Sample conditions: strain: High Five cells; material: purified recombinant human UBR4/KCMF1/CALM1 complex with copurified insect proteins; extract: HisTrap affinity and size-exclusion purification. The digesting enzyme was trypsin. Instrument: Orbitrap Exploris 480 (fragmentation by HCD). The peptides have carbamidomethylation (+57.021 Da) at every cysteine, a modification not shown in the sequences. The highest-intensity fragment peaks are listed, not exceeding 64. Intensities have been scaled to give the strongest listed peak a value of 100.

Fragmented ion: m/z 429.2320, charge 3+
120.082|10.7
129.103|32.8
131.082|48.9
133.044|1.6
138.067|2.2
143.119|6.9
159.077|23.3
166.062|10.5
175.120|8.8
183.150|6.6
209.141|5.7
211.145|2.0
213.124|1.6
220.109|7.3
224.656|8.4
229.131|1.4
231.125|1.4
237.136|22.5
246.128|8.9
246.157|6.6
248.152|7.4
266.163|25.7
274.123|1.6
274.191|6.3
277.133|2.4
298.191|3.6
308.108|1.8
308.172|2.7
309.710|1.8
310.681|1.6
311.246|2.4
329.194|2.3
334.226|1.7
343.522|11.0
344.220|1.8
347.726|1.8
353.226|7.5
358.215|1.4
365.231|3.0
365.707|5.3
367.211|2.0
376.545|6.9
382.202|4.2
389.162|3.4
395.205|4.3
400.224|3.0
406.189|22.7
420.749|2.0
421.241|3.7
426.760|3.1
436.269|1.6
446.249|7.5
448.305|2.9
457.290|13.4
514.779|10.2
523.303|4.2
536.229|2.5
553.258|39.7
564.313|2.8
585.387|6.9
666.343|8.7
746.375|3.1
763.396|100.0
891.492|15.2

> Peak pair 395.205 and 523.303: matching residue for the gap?
Observed difference: 128.098. Matching residue: lysine (K). Residue mass: 128.095.

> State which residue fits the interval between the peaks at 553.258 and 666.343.
Gap 113.085: leucine or isoleucine (L/I), residue mass 113.084.

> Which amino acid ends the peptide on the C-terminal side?
R, arginine.

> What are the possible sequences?
SAVHKPIFCAR
Posterior probability: 99%

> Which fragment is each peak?
763.396 y6
131.082 a2
553.258 y4
266.163 internal HK
159.077 b2
406.189 y3
237.136 internal VH
891.492 y7
343.522 y8^3
120.082 Imm-F
514.779 y8^2
175.120 y1
666.343 y5
446.249 y7^2
376.545 y9^3
246.157 y2
183.150 internal PI-CO
209.141 internal VH-CO
395.205 b4
382.202 y6^2
523.303 b5
389.162 y3-NH3
746.375 y6-NH3
365.231 internal VHK
400.224 y10^3
564.313 y9^2
308.172 internal AVH
536.229 y4-NH3
277.133 y4^2
367.211 a4
211.145 internal PI
308.108 internal FC
436.269 internal AVHK
133.044 Imm-C(cam)
310.681 b6^2
358.215 b7-H2O^2
229.131 y2-NH3